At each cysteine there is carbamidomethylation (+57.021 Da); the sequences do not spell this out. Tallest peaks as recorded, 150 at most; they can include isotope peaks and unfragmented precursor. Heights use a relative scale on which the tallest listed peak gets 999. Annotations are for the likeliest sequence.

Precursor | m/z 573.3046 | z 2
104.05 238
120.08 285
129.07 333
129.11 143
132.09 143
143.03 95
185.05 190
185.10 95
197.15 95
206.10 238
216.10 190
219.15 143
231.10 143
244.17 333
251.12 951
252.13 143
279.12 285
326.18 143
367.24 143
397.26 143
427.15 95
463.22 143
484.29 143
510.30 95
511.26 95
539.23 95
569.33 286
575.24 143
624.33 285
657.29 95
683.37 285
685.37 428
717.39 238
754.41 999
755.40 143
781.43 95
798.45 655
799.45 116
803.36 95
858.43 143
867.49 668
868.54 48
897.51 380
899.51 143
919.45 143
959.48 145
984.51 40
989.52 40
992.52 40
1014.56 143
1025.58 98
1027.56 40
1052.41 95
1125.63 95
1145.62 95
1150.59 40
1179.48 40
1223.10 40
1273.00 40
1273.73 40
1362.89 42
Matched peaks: y2 = 244.17, y5 = 569.33, y6 = 683.37, y7 = 754.41, y8 = 867.49, y9 = 1014.56, b2 = 279.12, a2 = 251.12, immonium M = 104.05
First choice: MFLANPDLPK, near certain, 99%
Intensity explained: 36% | Bond coverage: 6 of 9 | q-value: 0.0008 | Protein match: 12-oxophytodienoate reductase 11 (LOC101498570, A0A1S2Z004) | Residues: 334-343 | Species: Cicer arietinum

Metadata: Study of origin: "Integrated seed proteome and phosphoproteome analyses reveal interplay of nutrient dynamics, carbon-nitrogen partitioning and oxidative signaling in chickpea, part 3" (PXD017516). The sample comes from Cicer arietinum. Protein digestion was performed with trypsin. Instrument = TripleTOF 6600.